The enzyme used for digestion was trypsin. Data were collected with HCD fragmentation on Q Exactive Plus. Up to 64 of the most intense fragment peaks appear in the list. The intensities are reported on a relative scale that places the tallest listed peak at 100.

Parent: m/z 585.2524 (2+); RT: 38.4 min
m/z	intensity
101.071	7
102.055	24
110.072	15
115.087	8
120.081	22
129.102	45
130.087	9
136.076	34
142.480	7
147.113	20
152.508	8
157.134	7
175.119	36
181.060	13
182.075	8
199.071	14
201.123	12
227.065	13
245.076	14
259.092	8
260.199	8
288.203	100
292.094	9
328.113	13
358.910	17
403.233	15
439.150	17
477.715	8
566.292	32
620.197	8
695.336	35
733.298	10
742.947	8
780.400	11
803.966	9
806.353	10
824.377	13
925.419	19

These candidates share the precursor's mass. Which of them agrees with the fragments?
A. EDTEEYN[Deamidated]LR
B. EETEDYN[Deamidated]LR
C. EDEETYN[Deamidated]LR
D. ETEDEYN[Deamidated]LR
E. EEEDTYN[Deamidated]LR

A, EDTEEYN[Deamidated]LR. b and y ions with a match: 8 for A, 5 for B, 6 for C, 5 for D and 5 for E.

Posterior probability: 0.99
Peak identities: 102.055 = a1, 136.076 = Y immonium, 175.119 = y1, 227.065 = b2-H2O, 245.076 = b2, 259.092 = internal EE, 288.203 = y2, 328.113 = b3-H2O, 403.233 = y3, 566.292 = y4, 695.336 = y5, 824.377 = y6, 925.419 = y7